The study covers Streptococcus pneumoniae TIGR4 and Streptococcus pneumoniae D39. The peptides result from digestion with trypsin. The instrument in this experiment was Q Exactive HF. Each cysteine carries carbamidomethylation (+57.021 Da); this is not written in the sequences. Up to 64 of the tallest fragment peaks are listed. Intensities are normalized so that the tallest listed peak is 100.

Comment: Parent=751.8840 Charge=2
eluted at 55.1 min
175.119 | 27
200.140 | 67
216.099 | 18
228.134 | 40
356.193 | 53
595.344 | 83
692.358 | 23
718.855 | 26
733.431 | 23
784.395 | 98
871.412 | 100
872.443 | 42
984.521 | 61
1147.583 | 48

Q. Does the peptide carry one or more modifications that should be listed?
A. No, nothing to report.

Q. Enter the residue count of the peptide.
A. It contains 13 residues.

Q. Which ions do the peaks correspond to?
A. 175.119 y1 | 784.395 y7 | 871.412 y8 | 984.521 y9 | 1147.583 y10 | 228.134 b2 | 356.193 b3 | 200.140 a2

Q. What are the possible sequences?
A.
  NLQYLSPEQAPSR	firm, 99%

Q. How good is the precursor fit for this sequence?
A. The calculated value is m/z 751.8835, and the resulting error is +0.6 ppm.

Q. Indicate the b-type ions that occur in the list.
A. b2 and b3.

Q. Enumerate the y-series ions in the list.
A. y1, y7, y8, y9 and y10.